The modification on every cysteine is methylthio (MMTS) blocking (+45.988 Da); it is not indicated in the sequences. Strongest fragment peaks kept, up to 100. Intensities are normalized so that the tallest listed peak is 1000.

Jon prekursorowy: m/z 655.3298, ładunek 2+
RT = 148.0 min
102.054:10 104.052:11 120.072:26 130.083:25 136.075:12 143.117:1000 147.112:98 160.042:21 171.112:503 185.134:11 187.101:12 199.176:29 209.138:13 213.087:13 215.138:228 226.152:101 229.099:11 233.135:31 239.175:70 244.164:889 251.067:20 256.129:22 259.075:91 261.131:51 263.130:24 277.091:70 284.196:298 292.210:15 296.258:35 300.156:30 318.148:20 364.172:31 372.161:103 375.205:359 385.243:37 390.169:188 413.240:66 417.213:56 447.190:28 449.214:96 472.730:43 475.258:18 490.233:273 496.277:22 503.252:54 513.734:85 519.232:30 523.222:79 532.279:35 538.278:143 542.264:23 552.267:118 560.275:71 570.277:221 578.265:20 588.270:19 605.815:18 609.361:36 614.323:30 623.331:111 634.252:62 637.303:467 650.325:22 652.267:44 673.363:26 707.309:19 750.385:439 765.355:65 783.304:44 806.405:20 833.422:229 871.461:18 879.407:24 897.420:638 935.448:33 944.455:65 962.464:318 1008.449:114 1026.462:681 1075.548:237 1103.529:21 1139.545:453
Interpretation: GILEM(+15.99)LFDMPK
Match probability: 0.80
Lower-ranked matches: GLLEM(+15.99)LFDMPK, 0.20
Precursor neutral mass: 1308.645 Da
Labelled peaks (first sequence): {"imm(E)": 102.054, "imm(M)": 104.052, "a2+": 143.117, "y1+": 147.112, "b2+": 171.112, "int(MP)": 229.099, "y2+": 244.164, "b3+": 284.196, "int(LEM(+15.99)-H2O)": 372.161, "y3+": 375.205, "a4+": 385.243, "int(LEM(+15.99))": 390.169, "b4+": 413.240, "y7-CH4SO++": 417.213, "y7++": 449.214, "y4+": 490.233, "b5-CH4SO+": 496.277, "int(ILEM(+15.99))": 503.252, "y8++": 513.734, "int(M(+15.99)LFD)": 523.222, "a5+": 532.279, "y9-CH4SO++": 538.278, "b5-H2O+": 542.264, "b5+": 560.275, "y9++": 570.277, "b6-CH4SO+": 609.361, "parent-CH4SO++": 623.331, "y5+": 637.303, "b6+": 673.363, "y6+": 750.385, "y7-CH4SO+": 833.422, "b8-CH4SO+": 871.461, "y7-H2O+": 879.407, "y7+": 897.420, "b8+": 935.448, "y8-CH4SO+": 962.464, "y8-H2O+": 1008.449, "y8+": 1026.462, "y9-CH4SO+": 1075.548, "y9+": 1139.545}

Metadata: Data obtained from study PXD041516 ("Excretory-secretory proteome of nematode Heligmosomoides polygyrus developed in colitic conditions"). The sample was taken from Heligmosomoides polygyrus bakeri. The sample: material: excretory-secretory products; time: L4 stage (6 days post infection). Protease used: trypsin. The instrument was LTQ Orbitrap Elite.